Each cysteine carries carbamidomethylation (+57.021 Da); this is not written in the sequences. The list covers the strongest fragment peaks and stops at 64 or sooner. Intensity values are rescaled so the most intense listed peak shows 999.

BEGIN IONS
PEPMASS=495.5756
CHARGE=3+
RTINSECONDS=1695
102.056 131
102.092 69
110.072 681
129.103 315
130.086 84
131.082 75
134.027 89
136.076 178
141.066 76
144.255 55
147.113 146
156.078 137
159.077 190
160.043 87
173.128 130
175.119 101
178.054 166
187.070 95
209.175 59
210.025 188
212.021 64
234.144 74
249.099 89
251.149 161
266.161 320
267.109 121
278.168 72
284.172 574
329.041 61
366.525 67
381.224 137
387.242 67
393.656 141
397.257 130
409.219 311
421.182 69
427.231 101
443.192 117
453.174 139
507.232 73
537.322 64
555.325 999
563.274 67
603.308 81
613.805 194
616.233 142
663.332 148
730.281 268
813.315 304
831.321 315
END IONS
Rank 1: GEEHYNTVSAIHK (very strong, 99%)
Mods: none; Theoretical neutral mass: 1483.7056 Da; Mass error: -0.4 ppm; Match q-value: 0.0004; Measured neutral mass: 1483.705 Da
Assigned peaks:
* 147.113 = y1 +K
* 284.172 = y2 +H
* 397.257 = y3 +I
* 555.325 = y5 +SA
* 278.168 = y5²⁺
* 187.070 = b2 +GE
* 453.174 = b4 +EH
* 616.233 = b5 +Y
* 730.281 = b6 +N
* 831.321 = b7 +T
* 129.103 = y1-H2O
* 130.086 = y1-NH3
* 266.161 = y2-H2O
* 537.322 = y5-H2O
* 813.315 = b7-H2O
* 159.077 = a2
* 249.099 = internal EH-H2O
* 251.149 = internal IH
* 267.109 = internal EH
* 409.219 = internal SAIH
* 102.056 = immonium E
* 110.072 = immonium H
* 136.076 = immonium Y

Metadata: Peptides were generated by digestion with trypsin. For these measurements the instrument was Q Exactive and fragmentation was done by HCD.